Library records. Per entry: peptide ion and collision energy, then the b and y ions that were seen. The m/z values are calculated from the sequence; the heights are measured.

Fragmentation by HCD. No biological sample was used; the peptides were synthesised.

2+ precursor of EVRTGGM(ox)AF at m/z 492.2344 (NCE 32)
166.086: 100 y1 / 229.118: 2 b2 / 237.123: 39 y2 /
300.659: 4 b6(2+) / 374.176: 17 b7(2+) / 384.159: 1 y3 /
385.219: 7 b3 / 409.695: 2 b8(2+) / 486.267: 2 b4 /
543.289: 2 b5 / 600.310: 45 b6 / 747.345: 75 b7 /
755.350: 14 y7 / 818.383: 45 b8

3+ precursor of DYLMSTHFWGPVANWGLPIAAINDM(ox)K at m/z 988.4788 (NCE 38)
147.113: 7 y1 / 279.098: 100 b2 / 294.148: 51 y2 /
392.182: 62 b3 / 409.175: 22 y3 / 494.760: 11 y9(2+) /
523.218: 75 y4 / 523.222: 75 b4 / 610.254: 3 b5 /
619.769: 4 b10(2+) / 636.302: 31 y5 / 668.295: 11 b11(2+) /
707.339: 32 y6 / 711.302: 3 b6 / 778.376: 55 y7 /
848.361: 37 b7 / 891.460: 10 y8 / 903.409: 5 b15(2+) /
988.513: 82 y9 / 995.429: 58 b8 / 1158.619: 11 y11 /
1181.508: 26 b9 / 1238.530: 43 b10 / 1335.583: 4 b11 /
1434.651: 12 b12 / 1505.688: 9 b13 / 1619.731: 16 b14

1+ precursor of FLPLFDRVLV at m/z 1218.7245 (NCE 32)
261.160: 7 b2 / 358.213: 16 b3 / 471.297: 6 b4 /
486.340: 100 y4 / 601.367: 6 y5 / 618.365: 8 b5 /
748.435: 7 y6 / 889.493: 39 b7 / 958.572: 18 y8 /
988.561: 12 b8 / 1071.656: 5 y9 / 1101.646: 22 b9

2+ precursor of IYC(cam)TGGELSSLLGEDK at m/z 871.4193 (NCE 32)
147.113: 16 y1 / 262.140: 27 y2 / 277.155: 63 b2 /
391.182: 5 y3 / 437.185: 33 b3 / 448.204: 91 y4 /
561.288: 62 y5 / 674.372: 26 y6 / 733.346: 6 y14(2+) /
761.404: 37 y7 / 781.319: 6 b7 / 848.436: 73 y8 /
961.520: 48 y9 / 1090.563: 24 y10 / 1147.584: 40 y11 /
1204.606: 100 y12 / 1305.653: 83 y13 / 1465.684: 45 y14

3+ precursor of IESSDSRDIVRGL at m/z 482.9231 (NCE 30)
132.102: 20 y1 / 243.134: 17 b2 / 458.272: 30 y8(2+) /
515.786: 3 y9(2+) / 557.377: 2 y5 / 559.302: 8 y10(2+) /
602.818: 100 y11(2+) / 658.334: 15 b12(2+) / 667.339: 78 y12(2+)

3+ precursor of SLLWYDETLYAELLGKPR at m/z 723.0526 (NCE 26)
175.119: 4 y1 / 201.123: 54 b2 / 272.172: 16 y2 /
314.207: 26 b3 / 457.288: 10 y4 / 500.287: 11 b4 /
570.372: 4 y5 / 580.345: 3 y10(2+) / 630.869: 3 y11(2+) /
683.456: 4 y6 / 695.390: 5 y12(2+) / 752.904: 27 y13(2+) /
812.499: 3 y7 / 834.436: 100 y14(2+) / 883.536: 8 y8 /
927.475: 91 y15(2+) / 984.017: 36 y16(2+) / 1046.599: 13 y9 /
1159.683: 4 y10 / 1260.731: 3 y11

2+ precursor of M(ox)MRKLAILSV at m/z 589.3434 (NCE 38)
118.086: 29 y1 / 205.118: 100 y2 / 318.202: 9 y3 /
338.685: 10 b5(2+) / 374.204: 26 b6(2+) / 430.746: 36 b7(2+) /
435.184: 11 b3 / 563.279: 9 b4 / 676.363: 22 b5 /
747.400: 59 b6 / 860.484: 53 b7 / 973.569: 6 b8

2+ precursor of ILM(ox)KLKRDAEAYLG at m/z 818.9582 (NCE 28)
189.123: 7 y2 / 227.175: 5 b2 / 374.211: 4 b3 /
607.850: 15 b10(2+) / 643.368: 26 b11(2+) / 705.874: 10 y12(2+) /
724.900: 100 b12(2+) / 762.416: 6 y13(2+) / 781.442: 86 b13(2+) /
1022.527: 8 y9 / 1263.706: 8 y11 / 1285.730: 5 b11

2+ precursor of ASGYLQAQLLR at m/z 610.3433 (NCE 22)
159.076: 8 b2 / 175.119: 35 y1 / 216.098: 5 b3 /
288.203: 22 y2 / 379.161: 33 b4 / 401.287: 18 y3 /
421.266: 15 y7(2+) / 492.245: 33 b5 / 502.798: 11 y8(2+) /
529.346: 29 y4 / 531.309: 25 y9(2+) / 574.825: 14 y10(2+) /
600.383: 79 y5 / 620.304: 22 b6 / 691.341: 12 b7 /
728.441: 100 y6 / 819.400: 10 b8 / 841.525: 88 y7 /
932.484: 10 b9 / 1004.589: 6 y8 / 1045.568: 15 b10 /
1061.610: 16 y9

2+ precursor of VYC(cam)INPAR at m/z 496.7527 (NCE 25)
175.119: 2 y1 / 246.156: 1 y2 / 263.139: 22 b2 /
343.209: 14 y3 / 365.687: 19 y6(2+) / 423.170: 18 b3 /
447.219: 21 y7(2+) / 457.252: 27 y4 / 536.254: 1 b4 /
570.336: 38 y5 / 650.297: 1 b5 / 730.366: 100 y6 /
893.430: 12 y7

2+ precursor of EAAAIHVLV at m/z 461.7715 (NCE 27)
118.086: 100 y1 / 201.087: 46 b2 / 231.170: 34 y2 /
272.124: 12 b3 / 297.156: 40 b6(2+) / 326.213: 12 y6(2+) /
330.239: 4 y3 / 343.161: 5 b4 / 346.690: 7 b7(2+) /
361.732: 17 y7(2+) / 397.250: 4 y8(2+) / 403.232: 2 b8(2+) /
456.245: 2 b5 / 467.298: 59 y4 / 580.382: 75 y5 /
593.304: 11 b6 / 651.419: 65 y6 / 692.373: 18 b7 /
722.456: 74 y7 / 793.493: 9 y8 / 805.457: 10 b8